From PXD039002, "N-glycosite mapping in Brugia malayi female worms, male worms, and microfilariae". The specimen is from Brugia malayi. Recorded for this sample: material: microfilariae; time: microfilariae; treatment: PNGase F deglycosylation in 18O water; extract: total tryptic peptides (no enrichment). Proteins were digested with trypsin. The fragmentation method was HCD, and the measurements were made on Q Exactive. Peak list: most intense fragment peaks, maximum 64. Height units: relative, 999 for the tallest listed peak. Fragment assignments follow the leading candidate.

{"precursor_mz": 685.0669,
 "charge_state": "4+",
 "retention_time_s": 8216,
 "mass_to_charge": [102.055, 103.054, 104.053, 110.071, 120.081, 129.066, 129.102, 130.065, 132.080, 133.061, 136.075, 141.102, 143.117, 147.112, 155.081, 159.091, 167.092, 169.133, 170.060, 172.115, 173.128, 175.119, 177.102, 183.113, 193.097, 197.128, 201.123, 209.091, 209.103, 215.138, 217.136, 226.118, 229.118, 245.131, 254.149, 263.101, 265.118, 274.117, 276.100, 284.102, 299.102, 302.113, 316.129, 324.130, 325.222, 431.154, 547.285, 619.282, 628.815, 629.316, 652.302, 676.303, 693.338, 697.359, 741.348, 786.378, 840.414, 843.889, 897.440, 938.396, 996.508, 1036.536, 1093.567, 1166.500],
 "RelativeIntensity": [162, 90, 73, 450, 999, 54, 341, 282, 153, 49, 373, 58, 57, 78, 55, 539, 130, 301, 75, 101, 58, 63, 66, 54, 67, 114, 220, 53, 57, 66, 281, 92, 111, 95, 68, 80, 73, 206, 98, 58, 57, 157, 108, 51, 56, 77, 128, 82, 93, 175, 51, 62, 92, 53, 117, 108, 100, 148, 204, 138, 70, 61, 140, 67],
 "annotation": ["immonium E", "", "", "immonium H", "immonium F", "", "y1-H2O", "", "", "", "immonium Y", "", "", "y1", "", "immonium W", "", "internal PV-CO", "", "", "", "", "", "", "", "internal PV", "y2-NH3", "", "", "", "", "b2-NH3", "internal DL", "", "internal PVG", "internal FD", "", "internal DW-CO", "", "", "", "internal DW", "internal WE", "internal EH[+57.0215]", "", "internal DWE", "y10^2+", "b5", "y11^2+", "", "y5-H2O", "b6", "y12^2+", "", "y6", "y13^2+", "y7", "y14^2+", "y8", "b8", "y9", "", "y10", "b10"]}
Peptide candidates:
* KNNFDGFDLDWEYPVGVAEEH[+57.0215]AK, probability 65%
* KNNFDGFDLDWEYPVGVAEE[+57.0215]HAK, probability 5%
* KNNFDGFDLDWEYPVGVAE[+57.0215]EHAK, probability 5%
* anything else, probability 25%
Positional isomers that this scan does not fully resolve.